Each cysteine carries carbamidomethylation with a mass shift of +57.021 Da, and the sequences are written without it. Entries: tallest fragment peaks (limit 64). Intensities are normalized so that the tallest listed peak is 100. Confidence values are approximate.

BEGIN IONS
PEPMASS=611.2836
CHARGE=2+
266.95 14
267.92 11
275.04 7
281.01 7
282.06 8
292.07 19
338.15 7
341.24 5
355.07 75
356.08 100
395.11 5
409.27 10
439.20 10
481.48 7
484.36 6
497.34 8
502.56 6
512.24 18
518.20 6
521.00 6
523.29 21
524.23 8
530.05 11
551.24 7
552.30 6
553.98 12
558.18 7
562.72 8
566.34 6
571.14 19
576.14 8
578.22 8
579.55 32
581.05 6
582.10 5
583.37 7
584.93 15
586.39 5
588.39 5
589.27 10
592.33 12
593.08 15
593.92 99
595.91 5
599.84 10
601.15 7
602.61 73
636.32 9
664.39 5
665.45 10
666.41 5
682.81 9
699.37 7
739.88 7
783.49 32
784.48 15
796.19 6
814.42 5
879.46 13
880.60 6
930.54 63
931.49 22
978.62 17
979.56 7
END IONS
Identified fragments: y3 409.27; y4 523.29; y5 636.32; y6 783.49; y7 930.54; y8²⁺ 530.05; b2 292.07; b3 439.20; b4 586.39; b5 699.37; parent-H2O²⁺ 602.61; y4 M+1 524.23; y6 M+1 784.48; y7 M+1 931.49
Peptide: YQM(+15.99)FLNFDK
Match confidence: very strong, 99%
PTMs: oxidation on M3; Formula: C57H80N12O16S; Theoretical neutral mass: 1220.5536 Da; Precursor mass error: -0.8 ppm; Matched intensity: 31%; Bond coverage: 6 of 8; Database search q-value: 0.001; Source protein: Probable helicase senataxin (Setx, A2AKX3); Neutral mass: 1220.553 Da; Order not shown by the fragments: F7-K9

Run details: The sample under study is from Mus musculus. Recorded for this sample: strain: Neuro2A; material: cells; extract: FLAG immunoprecipitate. Enzyme used for proteolysis: trypsin. The mass spectrometer used for acquisition was LTQ Orbitrap. Fragment masses are of low resolution, good to about 0.5 m/z.